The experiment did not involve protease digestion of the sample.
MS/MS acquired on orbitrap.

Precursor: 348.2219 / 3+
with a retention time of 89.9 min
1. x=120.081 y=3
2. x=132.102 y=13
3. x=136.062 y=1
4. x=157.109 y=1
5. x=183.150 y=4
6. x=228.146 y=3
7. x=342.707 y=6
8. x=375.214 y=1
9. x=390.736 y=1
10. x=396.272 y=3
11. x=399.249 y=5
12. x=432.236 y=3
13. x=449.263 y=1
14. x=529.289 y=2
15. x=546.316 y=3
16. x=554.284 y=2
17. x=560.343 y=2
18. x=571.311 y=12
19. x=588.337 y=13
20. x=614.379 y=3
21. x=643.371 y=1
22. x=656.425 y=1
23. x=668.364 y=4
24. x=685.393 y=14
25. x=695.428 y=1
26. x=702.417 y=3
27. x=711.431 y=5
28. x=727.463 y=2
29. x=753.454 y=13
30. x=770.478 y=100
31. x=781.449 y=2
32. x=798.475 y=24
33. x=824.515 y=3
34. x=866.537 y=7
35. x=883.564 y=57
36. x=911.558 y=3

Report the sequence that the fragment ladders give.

For precursor m/z 348.2219 and charge 3+: neutral mass 1041.644 Da.

The b series goes from the N-terminus, and its starting value is a proton (1.007):
b2 228.146: +227.139 = a gap that may be A + R, or L/I + N, or Q + V (this step gives no order)
b3 375.214: +147.068 = F
b4 432.236: +57.022 = G
b5 588.337: +156.101 = R
b6 685.393: +97.056 = P
b7 798.475: +113.082 = L/I
b8 911.558: +113.083 = L/I
(MH+ - H2O) less the final b ion: 113.08 = L/I

From these steps alone: [gap 227.139]FGRPLLL. L = Leu or Ile.

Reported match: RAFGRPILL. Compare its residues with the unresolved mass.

- RA: calculated 227.138, observed 227.139
Its calculated mass is 1041.645 Da, and the precursor gives 1041.644.

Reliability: almost certain
Ions assigned: imm. F 120.081, y1 132.102, b2 228.146, b3 375.214, b7-H2O++ 390.736, b4 432.236, a5 560.343, b5-NH3 571.311, b5 588.337, b6-NH3 668.364, b6 685.393, a7 770.478, b7-NH3 781.449, b7 798.475, a8 883.564, b8 911.558